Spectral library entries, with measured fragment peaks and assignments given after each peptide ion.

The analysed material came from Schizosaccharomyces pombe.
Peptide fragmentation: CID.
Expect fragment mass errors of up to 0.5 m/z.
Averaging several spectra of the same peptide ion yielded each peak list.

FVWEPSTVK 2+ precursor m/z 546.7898
219.1 15 "a2"
247.1 13 "b2"
268.1 1
316.1 2
367.2 1
388.2 2
415.1 4
423.7 13 "y7++"
433.2 4 "b3"
473.5 1
485.8 3
501.3 1
513.3 1 "y5-H2O"
528.2 2
529.1 3
531.3 15 "y5"
532.2 1 "y5 isotope"
534.1 2
536.7 2
537.6 7
539.2 1
562.3 5 "b4"
620.8 1
642.4 1
660.4 11 "y6"
661.4 2 "y6 isotope"
678.4 4
727.9 19
846.4 100 "y7"
847.5 19 "y7 isotope"
946.5 1 "b8"
Assignment confidence: 99%